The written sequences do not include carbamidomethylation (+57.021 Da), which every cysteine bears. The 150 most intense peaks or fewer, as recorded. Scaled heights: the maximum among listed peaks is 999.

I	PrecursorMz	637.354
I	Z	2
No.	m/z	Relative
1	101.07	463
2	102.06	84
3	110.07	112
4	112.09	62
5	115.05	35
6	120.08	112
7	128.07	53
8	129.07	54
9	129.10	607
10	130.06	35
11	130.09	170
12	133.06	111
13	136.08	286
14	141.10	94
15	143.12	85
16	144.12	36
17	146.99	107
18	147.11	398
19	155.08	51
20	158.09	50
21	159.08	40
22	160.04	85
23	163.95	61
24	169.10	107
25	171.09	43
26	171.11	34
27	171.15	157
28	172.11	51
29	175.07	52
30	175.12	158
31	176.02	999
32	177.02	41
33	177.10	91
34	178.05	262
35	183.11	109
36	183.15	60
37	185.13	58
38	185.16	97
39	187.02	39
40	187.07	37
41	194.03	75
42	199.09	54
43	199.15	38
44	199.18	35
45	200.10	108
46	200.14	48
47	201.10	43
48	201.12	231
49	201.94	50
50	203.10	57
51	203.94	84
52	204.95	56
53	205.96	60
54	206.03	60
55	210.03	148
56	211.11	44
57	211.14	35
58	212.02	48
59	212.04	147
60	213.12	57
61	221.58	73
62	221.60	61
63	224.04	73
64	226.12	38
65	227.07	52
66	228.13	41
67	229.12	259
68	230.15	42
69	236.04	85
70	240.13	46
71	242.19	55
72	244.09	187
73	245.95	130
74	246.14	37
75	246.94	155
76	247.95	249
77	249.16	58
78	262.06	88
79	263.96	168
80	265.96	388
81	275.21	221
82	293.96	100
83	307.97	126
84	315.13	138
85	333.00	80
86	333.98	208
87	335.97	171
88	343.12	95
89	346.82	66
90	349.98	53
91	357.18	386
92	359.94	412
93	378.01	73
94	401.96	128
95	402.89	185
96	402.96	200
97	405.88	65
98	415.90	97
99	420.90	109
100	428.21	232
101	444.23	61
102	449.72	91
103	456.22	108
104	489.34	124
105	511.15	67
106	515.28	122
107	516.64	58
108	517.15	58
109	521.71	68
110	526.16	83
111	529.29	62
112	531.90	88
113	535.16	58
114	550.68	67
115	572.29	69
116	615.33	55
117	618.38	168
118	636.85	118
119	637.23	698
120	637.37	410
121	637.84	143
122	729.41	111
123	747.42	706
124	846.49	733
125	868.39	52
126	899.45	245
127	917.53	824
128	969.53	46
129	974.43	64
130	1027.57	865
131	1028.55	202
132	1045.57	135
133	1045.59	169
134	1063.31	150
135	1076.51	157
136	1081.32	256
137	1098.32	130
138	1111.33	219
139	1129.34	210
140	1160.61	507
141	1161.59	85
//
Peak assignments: y(1) at 147.11; y(2) at 275.21; y(4) at 489.34; y(5) at 618.38; y(6) at 747.42; y(7) at 846.49; y(8) at 917.53; y(9) at 1045.59; y(10) at 1160.61; b(2) at 229.12; b(3) at 357.18; b(4) at 428.21; y(1)-H2O at 129.10; y(1)-NH3 at 130.09; y(6)-H2O at 729.41; y(9)-H2O at 1027.57; b(2)-H2O at 211.11; a(2) at 201.12; internal DQA at 315.13; Q immonium at 101.07; E immonium at 102.06
Peptide call: LDQAVEETIKK
Match confidence: 0.99
Close rivals: none close
Molecular formula: C55H96N14O20 | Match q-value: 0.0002 | Observed mass: 1272.693 Da | Stretches of unproven order: T8-I9

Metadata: Digestion was done with trypsin. The peak lists were processed by MaxQuant, which moves fragments of known charge to their 1+ m/z.